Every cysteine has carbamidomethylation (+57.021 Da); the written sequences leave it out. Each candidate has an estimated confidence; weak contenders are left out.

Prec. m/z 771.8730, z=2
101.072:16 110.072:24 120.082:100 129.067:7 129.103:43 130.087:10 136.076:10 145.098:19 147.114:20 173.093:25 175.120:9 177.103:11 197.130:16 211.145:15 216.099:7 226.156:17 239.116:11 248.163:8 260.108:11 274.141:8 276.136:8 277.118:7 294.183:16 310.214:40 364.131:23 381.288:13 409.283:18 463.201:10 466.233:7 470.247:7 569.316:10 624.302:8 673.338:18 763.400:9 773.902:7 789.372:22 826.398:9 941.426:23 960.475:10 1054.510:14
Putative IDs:
* TATSQIDTTSAGDFK (near certain)
Molecular formula: C64H103N17O27; Monoisotopic mass: 1541.7209 Da; Backbone bonds with an ion: 9 of 14; Taxon: Candida albicans; Neutral mass: 1541.731 Da; Cleavage: one end was not made by the enzyme; Order not fixed by the main ion series: T1-A2, S4-Q5, S10-A11, G12-D13
Fragment matches:
101.072 16 immonium Q
110.072 24 n/a
120.082 100 immonium F
129.067 7 n/a
129.103 43 y1-18
130.087 10 y1-17
136.076 10 n/a
145.098 19 a2
147.114 20 y1
173.093 25 b2
175.120 9 n/a
177.103 11 n/a
197.130 16 n/a
211.145 15 n/a
216.099 7 internal-SAG
226.156 17 n/a
239.116 11 n/a
248.163 8 n/a
260.108 11 n/a
274.141 8 b3
276.136 8 n/a
277.118 7 n/a
294.183 16 y2
310.214 40 n/a
364.131 23 n/a
381.288 13 n/a
409.283 18 n/a
463.201 10 n/a
466.233 7 y4
470.247 7 n/a
569.316 10 n/a
624.302 8 y6
673.338 18 n/a
763.400 9 n/a
773.902 7 n/a
789.372 22 n/a
826.398 9 y8
941.426 23 y9
960.475 10 n/a
1054.510 14 y10

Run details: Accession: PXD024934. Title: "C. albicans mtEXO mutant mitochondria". The sample derives from Candida albicans. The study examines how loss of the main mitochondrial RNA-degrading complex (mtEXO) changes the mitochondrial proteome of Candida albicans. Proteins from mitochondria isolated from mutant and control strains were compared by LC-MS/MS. The sample: material: isolated mitochondria; extract: FASP trypsin digest. The digest was prepared with trypsin. Mass spectrometer LTQ Orbitrap Elite, fragmentation HCD.